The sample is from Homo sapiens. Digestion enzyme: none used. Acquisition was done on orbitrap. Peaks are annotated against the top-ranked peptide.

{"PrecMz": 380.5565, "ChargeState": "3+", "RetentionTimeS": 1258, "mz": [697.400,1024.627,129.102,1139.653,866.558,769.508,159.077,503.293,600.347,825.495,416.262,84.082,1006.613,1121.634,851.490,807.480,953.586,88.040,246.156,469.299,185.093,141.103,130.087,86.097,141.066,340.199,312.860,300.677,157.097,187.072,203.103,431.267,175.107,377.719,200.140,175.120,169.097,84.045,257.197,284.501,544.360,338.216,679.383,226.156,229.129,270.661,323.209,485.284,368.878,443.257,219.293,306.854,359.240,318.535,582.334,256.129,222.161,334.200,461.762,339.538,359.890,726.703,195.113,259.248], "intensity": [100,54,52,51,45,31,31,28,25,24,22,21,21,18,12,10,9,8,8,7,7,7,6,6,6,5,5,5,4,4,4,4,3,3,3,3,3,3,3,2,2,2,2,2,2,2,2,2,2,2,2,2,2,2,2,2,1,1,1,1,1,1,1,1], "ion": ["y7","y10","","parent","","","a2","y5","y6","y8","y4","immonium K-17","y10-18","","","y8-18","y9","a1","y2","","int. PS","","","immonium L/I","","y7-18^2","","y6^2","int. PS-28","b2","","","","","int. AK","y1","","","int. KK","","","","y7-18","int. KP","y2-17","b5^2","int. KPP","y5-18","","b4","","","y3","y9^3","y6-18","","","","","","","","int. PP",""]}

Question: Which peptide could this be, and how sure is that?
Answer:
  DAKKPPSGIAR (99%)